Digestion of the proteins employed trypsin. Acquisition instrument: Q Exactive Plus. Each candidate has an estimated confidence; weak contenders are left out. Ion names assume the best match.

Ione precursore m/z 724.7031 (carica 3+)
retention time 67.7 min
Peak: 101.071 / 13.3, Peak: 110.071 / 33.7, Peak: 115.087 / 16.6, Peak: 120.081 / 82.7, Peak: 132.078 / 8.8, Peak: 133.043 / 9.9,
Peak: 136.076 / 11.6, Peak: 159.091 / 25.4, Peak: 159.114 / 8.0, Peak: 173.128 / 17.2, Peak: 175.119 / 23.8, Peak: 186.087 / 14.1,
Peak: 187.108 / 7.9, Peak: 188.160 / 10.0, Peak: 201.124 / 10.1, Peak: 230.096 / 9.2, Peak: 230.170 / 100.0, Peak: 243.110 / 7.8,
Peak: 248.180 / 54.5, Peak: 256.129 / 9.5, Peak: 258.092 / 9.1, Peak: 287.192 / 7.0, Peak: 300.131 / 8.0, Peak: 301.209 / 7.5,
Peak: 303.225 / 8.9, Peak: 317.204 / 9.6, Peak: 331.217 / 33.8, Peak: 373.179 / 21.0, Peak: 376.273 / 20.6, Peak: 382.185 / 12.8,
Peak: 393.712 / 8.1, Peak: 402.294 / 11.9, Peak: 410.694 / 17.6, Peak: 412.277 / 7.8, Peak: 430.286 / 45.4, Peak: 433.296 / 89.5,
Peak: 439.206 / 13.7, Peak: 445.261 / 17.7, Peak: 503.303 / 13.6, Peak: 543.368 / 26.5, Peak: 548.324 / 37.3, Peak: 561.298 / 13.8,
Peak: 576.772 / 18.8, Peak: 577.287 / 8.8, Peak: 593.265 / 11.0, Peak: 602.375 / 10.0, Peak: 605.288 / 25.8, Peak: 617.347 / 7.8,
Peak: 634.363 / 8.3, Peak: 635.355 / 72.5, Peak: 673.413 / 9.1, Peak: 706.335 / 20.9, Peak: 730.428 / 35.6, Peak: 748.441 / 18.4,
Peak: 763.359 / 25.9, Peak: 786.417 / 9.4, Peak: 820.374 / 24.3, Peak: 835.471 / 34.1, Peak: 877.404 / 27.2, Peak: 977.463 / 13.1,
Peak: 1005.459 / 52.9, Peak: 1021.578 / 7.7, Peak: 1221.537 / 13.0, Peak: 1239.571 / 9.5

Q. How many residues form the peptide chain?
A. The peptide has 18 residues.

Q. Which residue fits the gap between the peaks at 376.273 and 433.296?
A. For a gap of 57.023, the match is glycine (G), with residue mass 57.021.

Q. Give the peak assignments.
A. Imm-Q at 101.071, Imm-F at 120.081, Imm-C(cam) at 133.043, cleaved tag at 230.170, int. GGQ at 243.110, int. GGGQ at 300.131, b1 at 317.204, y1 at 376.273, y2 at 433.296, b3 at 445.261, b4 at 605.288, y4-NH3 at 617.347, y4 at 634.363, b5 at 706.335, y5-NH3 at 730.428, b6 at 763.359, b7 at 820.374, b8 at 877.404, a9 at 977.463, b9 at 1005.459, b11-H2O at 1221.537, b11 at 1239.571

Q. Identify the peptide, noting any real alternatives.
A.
* (+229.16)-SGAC(+57.02)TGGGQFSVSLSNGK(+229.16) - fairly high